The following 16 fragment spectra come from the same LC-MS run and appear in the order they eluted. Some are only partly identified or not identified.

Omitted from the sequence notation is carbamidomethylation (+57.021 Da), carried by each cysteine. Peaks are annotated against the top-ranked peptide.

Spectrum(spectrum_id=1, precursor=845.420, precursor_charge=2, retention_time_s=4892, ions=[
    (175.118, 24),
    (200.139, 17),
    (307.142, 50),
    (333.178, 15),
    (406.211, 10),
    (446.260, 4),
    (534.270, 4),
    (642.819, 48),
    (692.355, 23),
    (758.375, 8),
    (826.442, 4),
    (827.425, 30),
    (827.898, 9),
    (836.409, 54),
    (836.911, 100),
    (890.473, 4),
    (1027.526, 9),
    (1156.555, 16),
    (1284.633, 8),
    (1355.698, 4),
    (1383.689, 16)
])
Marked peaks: y2 +CK (307.142), y3 +V (406.211), y4 +Q (534.270), b7 (890.473), b8 +H (1027.526), b9 +E (1156.555), b10 +Q (1284.633), b10++ (642.819), b11 +V (1383.689), b11++ (692.355), a2 (200.139), a11 (1355.698), parent-H2O++ (836.409), parent-NH3++ (836.911)
Sequences that fit:
* NITYRELHEQVCK, 0.90
Modifications: only the fixed ones
Matched intensity: 80%
Taxon: Pseudomonas putida

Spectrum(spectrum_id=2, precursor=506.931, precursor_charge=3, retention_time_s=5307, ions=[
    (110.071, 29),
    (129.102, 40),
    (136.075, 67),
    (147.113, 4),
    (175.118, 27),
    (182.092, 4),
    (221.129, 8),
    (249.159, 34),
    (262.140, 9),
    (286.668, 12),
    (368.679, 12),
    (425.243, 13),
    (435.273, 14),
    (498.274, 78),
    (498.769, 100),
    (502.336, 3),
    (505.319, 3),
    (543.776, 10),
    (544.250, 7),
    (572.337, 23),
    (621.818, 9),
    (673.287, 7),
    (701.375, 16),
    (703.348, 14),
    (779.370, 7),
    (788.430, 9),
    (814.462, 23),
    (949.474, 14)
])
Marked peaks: y1 +K (147.113), y2 +D (262.140), y7 (779.370), y9 +GI (949.474), y10++ +H (543.776), y12++ +VG (621.818), y13++ +Y (703.348), y1-H2O (129.102), a2 (249.159), Imm-H (110.071), Imm-Y (136.075)
Sequences that fit:
* IYVGHGITTSVEDK, 0.99
Modifications: none
Matched intensity: 40%
Taxon: Pseudomonas putida

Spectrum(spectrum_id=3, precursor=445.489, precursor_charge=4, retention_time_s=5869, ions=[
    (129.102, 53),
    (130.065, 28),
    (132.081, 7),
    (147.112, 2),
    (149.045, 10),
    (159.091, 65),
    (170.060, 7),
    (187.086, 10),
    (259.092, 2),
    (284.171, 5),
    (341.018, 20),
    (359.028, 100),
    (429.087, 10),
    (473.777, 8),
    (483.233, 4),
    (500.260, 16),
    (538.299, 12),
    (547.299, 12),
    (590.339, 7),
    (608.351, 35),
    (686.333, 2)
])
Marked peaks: y1 +K (147.112), y2 +H (284.171), y5 +PQV (608.351), y9++ (547.299), b4 (500.260), b5 +W (686.333), y1-H2O (129.102), y8-H2O++ (473.777), y9-H2O++ (538.299), b4-NH3 (483.233), Imm-W (159.091)
Sequences that fit:
* KNWAWEEVKPQVHK, 0.90
Modifications: none
Matched intensity: 51%
Taxon: Pseudomonas putida

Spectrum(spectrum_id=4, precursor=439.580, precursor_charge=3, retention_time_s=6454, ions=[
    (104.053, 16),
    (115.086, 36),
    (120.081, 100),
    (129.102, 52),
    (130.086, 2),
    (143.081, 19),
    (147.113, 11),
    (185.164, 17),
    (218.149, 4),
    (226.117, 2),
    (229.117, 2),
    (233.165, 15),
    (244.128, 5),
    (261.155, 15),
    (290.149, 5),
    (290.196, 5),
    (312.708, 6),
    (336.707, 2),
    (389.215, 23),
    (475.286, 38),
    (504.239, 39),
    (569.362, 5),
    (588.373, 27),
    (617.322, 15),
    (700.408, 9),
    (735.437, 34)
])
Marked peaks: y1 +K (147.113), y2 +N (261.155), y4 +GA (389.215), y5 +D (504.239), y6 +L (617.322), b5 (569.362), b6 +M (700.408), y1-H2O (129.102), y1-NH3 (130.086), y2-NH3 (244.128), a2 (185.164), Imm-M (104.053)
Sequences that fit:
* VLKDLMLDGANK, 0.99
Modifications: none
Matched intensity: 41%
Taxon: Pseudomonas putida

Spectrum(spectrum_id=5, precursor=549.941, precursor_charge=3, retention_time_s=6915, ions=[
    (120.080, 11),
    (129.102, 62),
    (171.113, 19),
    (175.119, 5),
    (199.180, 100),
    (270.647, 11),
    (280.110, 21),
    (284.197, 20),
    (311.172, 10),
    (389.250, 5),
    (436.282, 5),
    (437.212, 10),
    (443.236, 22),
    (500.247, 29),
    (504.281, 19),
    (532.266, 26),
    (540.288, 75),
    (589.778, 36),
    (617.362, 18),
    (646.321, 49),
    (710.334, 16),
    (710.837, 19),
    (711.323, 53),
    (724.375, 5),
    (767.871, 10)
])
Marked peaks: y1 +R (175.119), y5 (646.321), y9++ (532.266), y10++ +D (589.778), y13++ +GVI (724.375), y3-NH3 (443.236), Imm-F (120.080)
Sequences that fit:
* EAGVIDAAQFADERR, 0.90
Modifications: none
Matched intensity: 23%
Taxon: Pseudomonas putida

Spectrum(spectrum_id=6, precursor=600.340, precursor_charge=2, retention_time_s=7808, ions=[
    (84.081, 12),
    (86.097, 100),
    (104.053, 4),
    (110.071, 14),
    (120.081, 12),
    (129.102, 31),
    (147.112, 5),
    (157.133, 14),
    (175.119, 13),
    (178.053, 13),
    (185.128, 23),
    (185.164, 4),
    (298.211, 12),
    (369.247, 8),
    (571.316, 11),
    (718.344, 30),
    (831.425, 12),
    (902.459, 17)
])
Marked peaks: y1 +R (175.119), y7 (718.344), y8 +L (831.425), y9 +A (902.459), b2 +AL (185.128), b3 +I (298.211), b4 +A (369.247), a2 (157.133), Imm-L/I (86.097)
Sequences that fit:
* ALIALGVNTGDR, 0.90
Modifications: none
Matched intensity: 69%
Taxon: Pseudomonas putida

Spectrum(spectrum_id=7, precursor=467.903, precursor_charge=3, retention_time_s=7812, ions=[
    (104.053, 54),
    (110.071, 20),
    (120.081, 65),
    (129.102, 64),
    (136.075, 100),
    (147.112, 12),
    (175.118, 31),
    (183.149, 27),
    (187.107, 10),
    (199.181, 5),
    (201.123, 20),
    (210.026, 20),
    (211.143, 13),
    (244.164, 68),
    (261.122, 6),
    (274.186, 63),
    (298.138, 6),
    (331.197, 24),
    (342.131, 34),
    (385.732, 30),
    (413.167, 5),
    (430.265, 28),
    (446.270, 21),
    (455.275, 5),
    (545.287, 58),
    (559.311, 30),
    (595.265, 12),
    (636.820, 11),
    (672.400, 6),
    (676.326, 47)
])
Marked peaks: y1 +K (147.112), y2 +P (244.164), y3 +S (331.197), y4 +V (430.265), y5 +D (545.287), y6 +M (676.326), b3 +APE (298.138), b4 +D (413.167), y1-H2O (129.102), b6-H2O (595.265), internal-PED (342.131), Imm-M (104.053)
Sequences that fit:
* APEDVTLMDVSPK, 0.99
Modifications: none
Matched intensity: 46%
Taxon: Pseudomonas putida

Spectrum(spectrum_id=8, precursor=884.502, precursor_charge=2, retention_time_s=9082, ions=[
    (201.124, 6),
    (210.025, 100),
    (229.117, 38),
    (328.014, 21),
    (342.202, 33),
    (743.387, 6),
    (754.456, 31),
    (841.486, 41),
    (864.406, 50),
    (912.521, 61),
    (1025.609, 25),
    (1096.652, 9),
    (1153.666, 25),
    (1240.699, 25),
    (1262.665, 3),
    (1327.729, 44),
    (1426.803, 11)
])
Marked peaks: y6 (754.456), y7 +S (841.486), y8 +A (912.521), y9 +I (1025.609), y10 +A (1096.652), y11 +G (1153.666), y12 +S (1240.699), y13 +S (1327.729), y14 +V (1426.803), b2 +EV (229.117), b3 +I (342.202), b8 (743.387), a2 (201.124)
Sequences that fit:
* EVIVSSGAIASPQLLQR, 0.99
Modifications: none
Matched intensity: 67%
Taxon: Pseudomonas putida

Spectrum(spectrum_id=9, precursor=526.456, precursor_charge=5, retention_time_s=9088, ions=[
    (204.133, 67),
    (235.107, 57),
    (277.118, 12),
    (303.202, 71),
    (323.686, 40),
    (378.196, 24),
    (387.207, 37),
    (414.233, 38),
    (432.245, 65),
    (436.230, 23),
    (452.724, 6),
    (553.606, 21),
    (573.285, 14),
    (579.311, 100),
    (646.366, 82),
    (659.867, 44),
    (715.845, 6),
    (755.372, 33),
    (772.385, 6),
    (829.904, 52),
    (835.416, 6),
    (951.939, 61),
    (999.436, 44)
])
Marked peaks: y2 +GK (204.133), y3 +V (303.202), y4 +E (432.245), y5 +F (579.311), b4 (436.230), b5 +H (573.285), b7++ +VT (387.207), b8++ +M (452.724), b13++ (715.845), b14++ +L (772.385), b15++ +D (829.904), b15+++ (553.606), b17++ +ED (951.939), y4-H2O (414.233), b7-H2O++ (378.196), internal-FE (277.118)
Sequences that fit:
* GIQHHVTMPSRDALDEDFFEVGK, 0.80
* GIQHHVTM(ox)PARDALDEDFFEVGK, 0.10

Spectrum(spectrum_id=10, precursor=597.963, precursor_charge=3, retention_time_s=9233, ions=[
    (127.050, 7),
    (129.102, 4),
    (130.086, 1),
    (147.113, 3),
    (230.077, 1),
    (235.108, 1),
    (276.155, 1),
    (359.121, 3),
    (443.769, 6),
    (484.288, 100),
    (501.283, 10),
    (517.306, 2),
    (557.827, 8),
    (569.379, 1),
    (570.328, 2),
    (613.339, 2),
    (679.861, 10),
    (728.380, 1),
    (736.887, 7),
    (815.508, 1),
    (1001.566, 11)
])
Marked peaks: y1 +K (147.113), y2 +E (276.155), y5 +AGI (517.306), y8 +GLK (815.508), y9++ +A (443.769), y10 +D (1001.566), y10++ (501.283), y11++ +I (557.827), y13++ +DE (679.861), y14++ +N (736.887), y1-H2O (129.102), y1-NH3 (130.086), y12-H2O++ (613.339), y14-NH3++ (728.380), internal-NDE (359.121)
Sequences that fit:
* GDFNDEIDAGLKAGIEK, 0.50
* GDFNDEIDAGIKAGIEK, 0.50

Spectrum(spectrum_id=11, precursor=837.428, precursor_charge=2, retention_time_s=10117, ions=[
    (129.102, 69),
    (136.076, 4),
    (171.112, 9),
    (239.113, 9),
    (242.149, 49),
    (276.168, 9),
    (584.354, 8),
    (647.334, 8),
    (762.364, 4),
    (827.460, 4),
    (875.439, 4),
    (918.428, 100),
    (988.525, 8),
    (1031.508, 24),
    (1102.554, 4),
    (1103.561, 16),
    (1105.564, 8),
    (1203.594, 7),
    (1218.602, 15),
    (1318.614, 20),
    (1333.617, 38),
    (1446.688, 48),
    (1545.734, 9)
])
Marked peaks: y2 +TR (276.168), y5 +EIE (647.334), y6 +D (762.364), y7 +L (875.439), y8 +L (988.525), y9 +D (1103.561), y10 +D (1218.602), y11 +D (1333.617), y12 +I (1446.688), y13 +V (1545.734)
Sequences that fit:
* KVIDDDLLDEIETR, 0.90
Modifications: none
Matched intensity: 34%
Taxon: Pseudomonas putida

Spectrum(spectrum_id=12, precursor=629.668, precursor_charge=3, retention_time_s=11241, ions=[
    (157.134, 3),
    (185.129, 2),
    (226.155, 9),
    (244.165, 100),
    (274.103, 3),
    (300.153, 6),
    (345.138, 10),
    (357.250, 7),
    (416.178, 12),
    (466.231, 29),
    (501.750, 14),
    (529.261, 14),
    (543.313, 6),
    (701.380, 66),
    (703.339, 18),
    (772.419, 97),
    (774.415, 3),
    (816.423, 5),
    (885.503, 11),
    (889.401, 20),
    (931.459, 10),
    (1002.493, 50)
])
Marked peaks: y2 +PK (244.165), y3 +I (357.250), y5 +AD (543.313), y7 +AS (701.380), y8 +A (772.419), y9 +I (885.503), b6 (703.339), b7 +I (816.423), b8 +D (931.459), b8++ (466.231), b9 +A (1002.493), b9++ (501.750), y2-H2O (226.155), internal-AI-CO (157.134), internal-AI (185.129), internal-SAD (274.103), internal-IDA (300.153), internal-ASAD (345.138)
Sequences that fit:
* MNKSELIDAIAASADIPK, 0.99
Modifications: none
Matched intensity: 90%
Taxon: Pseudomonas putida

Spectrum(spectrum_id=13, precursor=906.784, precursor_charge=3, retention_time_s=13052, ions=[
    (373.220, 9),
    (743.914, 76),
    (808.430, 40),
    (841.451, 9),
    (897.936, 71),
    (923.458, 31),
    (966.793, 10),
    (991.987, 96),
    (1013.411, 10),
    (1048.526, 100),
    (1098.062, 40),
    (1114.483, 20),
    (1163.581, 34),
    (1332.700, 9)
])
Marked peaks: y12++ (743.914), y13++ +E (808.430), y15++ +DD (923.458), y16++ +H (991.987), y17++ +L (1048.526), y18++ +V (1098.062), y19++ +M (1163.581)
Sequences that fit:
* SGFTMVLHDDEPRFNPTLIEMLR, 0.90
Modifications: none
Matched intensity: 75%
Taxon: Pseudomonas putida

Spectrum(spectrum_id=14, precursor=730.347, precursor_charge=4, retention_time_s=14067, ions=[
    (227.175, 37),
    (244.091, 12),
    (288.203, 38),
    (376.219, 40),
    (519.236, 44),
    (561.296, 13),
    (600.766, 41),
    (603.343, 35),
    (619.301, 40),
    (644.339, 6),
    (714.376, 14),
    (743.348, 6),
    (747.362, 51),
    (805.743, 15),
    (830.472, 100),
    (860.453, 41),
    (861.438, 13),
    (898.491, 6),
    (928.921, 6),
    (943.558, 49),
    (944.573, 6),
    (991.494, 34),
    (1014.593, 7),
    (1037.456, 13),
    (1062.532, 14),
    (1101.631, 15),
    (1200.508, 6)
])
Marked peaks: y2 +LR (288.203), y5 +SED (619.301), y6 +Q (747.362), y7 +L (860.453), y8 +M (991.494), y9 +A (1062.532), b9 (1037.456), b9++ (519.236), b10 +Y (1200.508), b10++ (600.766), b13++ +IAT (743.348), b16++ +WNA (928.921)
Sequences that fit:
* DHRIDDGLDYIATWNAAMLQSEDLR, 0.90
Modifications: none
Matched intensity: 48%
Taxon: Pseudomonas putida

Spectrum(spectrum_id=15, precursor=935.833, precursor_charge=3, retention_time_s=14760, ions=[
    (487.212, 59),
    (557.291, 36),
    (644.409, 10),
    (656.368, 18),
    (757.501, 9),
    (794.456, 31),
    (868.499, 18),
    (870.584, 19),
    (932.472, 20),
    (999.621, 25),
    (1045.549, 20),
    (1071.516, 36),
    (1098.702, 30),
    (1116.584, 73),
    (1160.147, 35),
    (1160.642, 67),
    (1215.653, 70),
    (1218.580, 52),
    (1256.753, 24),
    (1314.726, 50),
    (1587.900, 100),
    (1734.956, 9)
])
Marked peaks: y6 (644.409), y7 +I (757.501), y8 +L (870.584), y9 +E (999.621), y10 +V (1098.702), y12 +SA (1256.753), y15 +PAY (1587.900), y15++ (794.456), y16 +F (1734.956), y22++ (1160.147), b5 (487.212), b11 (1071.516), b12 +F (1218.580), y22++ isotope (1160.642)
Sequences that fit:
* ADGKDPSGPFVFPAYSAVELIAQGIKK, 0.90
Modifications: none
Matched intensity: 62%
Taxon: Pseudomonas putida

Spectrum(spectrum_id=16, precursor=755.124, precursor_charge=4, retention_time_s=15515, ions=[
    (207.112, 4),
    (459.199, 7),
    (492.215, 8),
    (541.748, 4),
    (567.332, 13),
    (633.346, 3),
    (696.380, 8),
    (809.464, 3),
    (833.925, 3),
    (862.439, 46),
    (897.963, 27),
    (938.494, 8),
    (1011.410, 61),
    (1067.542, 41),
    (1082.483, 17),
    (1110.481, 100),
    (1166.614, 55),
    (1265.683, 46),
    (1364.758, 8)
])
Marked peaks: y5 (567.332), y6 +E (696.380), y7 +L (809.464), y8 +E (938.494), y9 +E (1067.542), y10 +V (1166.614), y11 +V (1265.683), y11++ (633.346), y12 +V (1364.758), y16++ (833.925), y17++ +G (862.439), y18++ +A (897.963), b9 (1011.410), b10 +V (1110.481), a2 (207.112), a10 (1082.483)
Sequences that fit:
* AYDADRDGFVIAGGGGMVVVEELEHALAR, 0.90
Modifications: none
Matched intensity: 96%
Taxon: Pseudomonas putida

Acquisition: The sample was sourced from Pseudomonas putida KT2440. Sample conditions: strain: PaW85 (KT2440 isogenic); material: whole cells; genotype: truA deletion; medium: M9 glucose + casamino acids; time: mid-log phase. Proteolysis was carried out with trypsin. MS instrument: LTQ Orbitrap XL.